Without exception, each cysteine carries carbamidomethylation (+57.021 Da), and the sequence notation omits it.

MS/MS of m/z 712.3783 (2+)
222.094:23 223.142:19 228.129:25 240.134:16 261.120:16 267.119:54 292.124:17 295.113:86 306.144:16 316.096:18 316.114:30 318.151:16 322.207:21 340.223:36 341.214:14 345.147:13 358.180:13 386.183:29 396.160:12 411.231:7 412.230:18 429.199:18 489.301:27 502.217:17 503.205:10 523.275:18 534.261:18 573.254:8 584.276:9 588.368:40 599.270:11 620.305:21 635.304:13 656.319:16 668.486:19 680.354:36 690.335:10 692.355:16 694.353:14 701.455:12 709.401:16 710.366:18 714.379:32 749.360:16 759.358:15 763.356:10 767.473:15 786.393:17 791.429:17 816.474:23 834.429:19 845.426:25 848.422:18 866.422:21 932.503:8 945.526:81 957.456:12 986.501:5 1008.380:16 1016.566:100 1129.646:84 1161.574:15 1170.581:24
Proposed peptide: MYLAEDIVQITK (99%)
Modifications: none | Elemental formula: C64H106N14O20S | Precursor mass error: -0.6 ppm | Intensity explained: 39% | Cleavages seen: 7 of 11 | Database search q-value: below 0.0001 | Measured neutral mass: 1422.742 Da | Order not shown by the fragments: M1-Y2, Q9-K12
Peak assignments: 267.119 -> a2, 295.113 -> b2, 316.114 -> int(AED), 429.199 -> int(LAED), 489.301 -> y4, 588.368 -> y5, 701.455 -> y6, 816.474 -> y7, 945.526 -> y8, 1016.566 -> y9, 1129.646 -> y10

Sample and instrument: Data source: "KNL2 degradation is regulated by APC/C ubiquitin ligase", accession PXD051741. Material from Arabidopsis thaliana was analysed. The sample: extract: IgG bead affinity purification, in-gel tryptic digest. The digestion used trypsin. For these measurements the instrument was maXis.